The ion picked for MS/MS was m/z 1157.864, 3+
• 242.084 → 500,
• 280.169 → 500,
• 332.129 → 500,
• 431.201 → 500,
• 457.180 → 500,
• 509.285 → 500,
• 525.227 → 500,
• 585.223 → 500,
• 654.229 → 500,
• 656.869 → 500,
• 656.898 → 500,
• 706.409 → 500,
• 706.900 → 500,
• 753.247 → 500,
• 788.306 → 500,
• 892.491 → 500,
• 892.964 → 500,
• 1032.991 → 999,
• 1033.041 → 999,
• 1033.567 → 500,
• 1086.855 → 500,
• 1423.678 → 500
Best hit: VPM(+15.99)SPVGS(+79.97)DDEVPS(+79.97)DAEGDVPVVGIRPSGGAFR
ID confidence: outside chance
Next best: VPM(+15.99)S(+79.97)PVGSDDEVPS(+79.97)DAEGDVPVVGIRPSGGAFR - outside chance
Observed mass: 3470.570 Da
Fragment assignments (best match):
- 509.285: y10²⁺
- 656.869: y13²⁺
- 706.409: y14²⁺
- 892.491: y18²⁺
- 431.201: b4
- 1033.041: y21-H3PO4²⁺
- 1423.678: y28-H3PO4²⁺
- 332.129: int PM(+15.99)S

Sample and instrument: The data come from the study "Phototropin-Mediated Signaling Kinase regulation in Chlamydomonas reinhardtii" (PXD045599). organism=Chlamydomonas reinhardtii. Phosphoproteomics of Chlamydomonas reinhardtii wild type and phototropin mutant cells to find kinases in the phototropin signaling pathway. Cells were dark acclimated and then exposed to blue light. Enzyme used for proteolysis: trypsin. The instrument used was TripleTOF 5600.